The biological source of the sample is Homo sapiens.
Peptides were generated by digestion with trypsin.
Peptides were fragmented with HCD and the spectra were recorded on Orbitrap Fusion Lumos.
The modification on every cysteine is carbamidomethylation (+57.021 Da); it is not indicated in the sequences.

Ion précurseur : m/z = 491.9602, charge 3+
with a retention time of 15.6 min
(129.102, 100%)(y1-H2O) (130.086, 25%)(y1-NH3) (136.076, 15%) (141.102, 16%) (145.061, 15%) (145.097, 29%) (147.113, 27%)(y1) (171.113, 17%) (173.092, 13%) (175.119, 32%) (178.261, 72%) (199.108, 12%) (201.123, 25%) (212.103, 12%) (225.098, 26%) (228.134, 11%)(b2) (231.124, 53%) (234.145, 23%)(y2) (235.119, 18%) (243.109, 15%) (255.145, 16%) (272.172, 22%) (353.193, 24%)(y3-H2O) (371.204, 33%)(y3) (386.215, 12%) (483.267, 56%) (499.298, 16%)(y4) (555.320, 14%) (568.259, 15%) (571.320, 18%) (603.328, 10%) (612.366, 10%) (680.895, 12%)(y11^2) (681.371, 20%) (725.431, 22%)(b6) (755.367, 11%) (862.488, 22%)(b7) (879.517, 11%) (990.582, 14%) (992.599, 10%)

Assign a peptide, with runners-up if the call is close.
INVRIEHIKHSK - 99%

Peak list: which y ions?
y1, y2, y3, y4 and y11.

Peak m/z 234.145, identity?
The peak at m/z 234.145 is the ion y2, which here means the last 2 residues (SK), charge 1+.